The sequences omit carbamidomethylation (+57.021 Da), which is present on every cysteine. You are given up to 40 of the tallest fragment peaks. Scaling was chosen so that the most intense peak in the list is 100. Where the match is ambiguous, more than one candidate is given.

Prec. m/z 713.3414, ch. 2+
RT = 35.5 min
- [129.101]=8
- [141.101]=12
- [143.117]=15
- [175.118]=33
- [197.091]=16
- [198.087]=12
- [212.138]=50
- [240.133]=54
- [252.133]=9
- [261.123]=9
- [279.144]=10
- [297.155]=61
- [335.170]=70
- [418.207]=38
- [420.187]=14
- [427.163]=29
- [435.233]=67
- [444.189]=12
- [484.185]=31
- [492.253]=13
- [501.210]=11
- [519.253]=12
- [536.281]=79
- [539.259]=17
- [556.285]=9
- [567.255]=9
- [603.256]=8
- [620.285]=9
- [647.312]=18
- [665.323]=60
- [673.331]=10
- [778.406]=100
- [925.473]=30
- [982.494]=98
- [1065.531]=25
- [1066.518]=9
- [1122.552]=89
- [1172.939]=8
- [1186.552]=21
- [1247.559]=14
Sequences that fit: {"[Delta:H(2)C(2)]-VNGM[Oxidation]GFIETPYR": 0.85, "something unlisted": 0.15}
Mods: an acetaldehyde adduct on the N-terminus and oxidation on M4
Error: -5.3 ppm
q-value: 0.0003
From protein: DNA-directed RNA polymerase subunit beta (rpoB, A5FIJ3)
Taxon: Flavobacterium johnsoniae
Ions assigned:
- [129.101]=8 (?)
- [141.101]=12 (?)
- [143.117]=15 (?)
- [175.118]=33 (y1)
- [197.091]=16 (?)
- [198.087]=12 (?)
- [212.138]=50 (a2)
- [240.133]=54 (b2)
- [252.133]=9 (?)
- [261.123]=9 (internal PY)
- [279.144]=10 (b3-H2O)
- [297.155]=61 (b3)
- [335.170]=70 (?)
- [418.207]=38 (y3-NH3)
- [420.187]=14 (?)
- [427.163]=29 (b4-NH3)
- [435.233]=67 (y3)
- [444.189]=12 (b4)
- [484.185]=31 (b5-NH3)
- [492.253]=13 (?)
- [501.210]=11 (b5)
- [519.253]=12 (y4-NH3)
- [536.281]=79 (y4)
- [539.259]=17 (?)
- [556.285]=9 (?)
- [567.255]=9 (?)
- [603.256]=8 (?)
- [620.285]=9 (?)
- [647.312]=18 (y5-H2O)
- [665.323]=60 (y5)
- [673.331]=10 (?)
- [778.406]=100 (y6)
- [925.473]=30 (y7)
- [982.494]=98 (y8)
- [1065.531]=25 (y9-CH4SO)
- [1066.518]=9 (?)
- [1122.552]=89 (y10-CH4SO)
- [1172.939]=8 (?)
- [1186.552]=21 (y10)
- [1247.559]=14 (?)

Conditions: Species of origin: Flavobacterium johnsoniae UW101. The sample: strain: UW101; material: soluble fraction; extract: SDS-PAGE gel bands, trypsin digest. Peptides were generated by digestion with trypsin. The peptides were measured on Orbitrap Fusion Lumos.